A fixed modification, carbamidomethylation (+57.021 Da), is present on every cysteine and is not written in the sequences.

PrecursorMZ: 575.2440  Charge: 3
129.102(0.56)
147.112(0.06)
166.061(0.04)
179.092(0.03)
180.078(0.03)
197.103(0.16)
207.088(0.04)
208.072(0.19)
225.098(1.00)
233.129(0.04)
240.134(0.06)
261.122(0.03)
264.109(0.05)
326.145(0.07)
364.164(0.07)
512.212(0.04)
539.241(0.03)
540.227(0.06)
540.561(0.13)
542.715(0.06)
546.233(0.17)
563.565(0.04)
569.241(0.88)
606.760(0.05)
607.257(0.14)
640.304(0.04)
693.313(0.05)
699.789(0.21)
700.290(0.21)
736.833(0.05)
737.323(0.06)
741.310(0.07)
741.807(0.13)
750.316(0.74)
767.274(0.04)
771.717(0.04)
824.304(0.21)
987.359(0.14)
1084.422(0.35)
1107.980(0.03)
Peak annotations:
- y1-H2O, 129.102
- y1, 147.112
- a2, 197.103
- b2-H2O, 207.088
- b2, 225.098
- int(PY-CO), 233.129
- int(PY), 261.122
- b3, 326.145
- y3, 364.164
- b5, 512.212
- y9(2+), 542.715
- y14(3+), 546.233
- prec-H2O(3+), 569.241
- y10(2+), 606.760
- y5, 607.257
- b6, 640.304
- y12(2+), 699.789
- y12(2+) M+1, 700.290
- y13-H2O(2+), 741.310
- y13-NH3(2+), 741.807
- y13(2+), 750.316
- y6, 767.274
- y7, 824.304
- y8, 987.359
- y9, 1084.422
Peptide call: SHTGEKPYGCNECGK (0.99)
Precursor error: +0.7 ppm
Matched intensity: 86%
Bonds covered: 11 of 14
Neutral mass: 1722.710 Da
Order not shown by the fragments: G4-E5, N11-E12, C13-G14

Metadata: Species sampled: Homo sapiens. Experimental condition: strain: U2OS; treatment: hydroxyurea; time: 2 h; extract: His10-SUMO-2 conjugate purification (denaturing). The sample was digested using trypsin. The spectra were recorded with HCD fragmentation.